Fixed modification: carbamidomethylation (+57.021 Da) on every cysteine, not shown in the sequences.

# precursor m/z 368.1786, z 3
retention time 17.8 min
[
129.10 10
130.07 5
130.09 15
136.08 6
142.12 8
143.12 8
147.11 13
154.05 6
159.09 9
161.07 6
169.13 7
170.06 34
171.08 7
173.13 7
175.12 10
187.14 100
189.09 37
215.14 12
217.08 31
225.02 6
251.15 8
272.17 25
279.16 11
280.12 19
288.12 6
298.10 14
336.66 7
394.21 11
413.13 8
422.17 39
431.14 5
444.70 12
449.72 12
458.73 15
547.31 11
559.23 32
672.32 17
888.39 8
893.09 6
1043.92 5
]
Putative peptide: TLSELHCDK (very high)
Calculated monoisotopic mass: 1101.5125 Da | Bond coverage: 5 of 8 | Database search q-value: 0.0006 | Protein's organism: Homo sapiens | Peptide ends: one end was not made by the enzyme | Order not shown by the fragments: T1-L2, S3-E4, C7-D8
Ions assigned: a2 = 187.14, y3 = 422.17, internal SE-CO = 189.09, y4 = 559.23, internal SE = 217.08, y4²⁺ = 280.12, y5 = 672.32, y1-NH3 = 130.09, internal HC = 298.10, y1 = 147.11, b2 = 215.14, y7²⁺ = 444.70, y1-H2O = 129.10, internal HCD = 413.13, internal LH = 251.15, y7 = 888.39, y5²⁺ = 336.66

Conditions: The sample is from Homo sapiens. The sample: material: subcutaneous abdominal adipose tissue; clinical group: morbid obesity; time: baseline (at surgery). The protease used was trypsin. MS/MS on Q Exactive HF, fragmentation by HCD.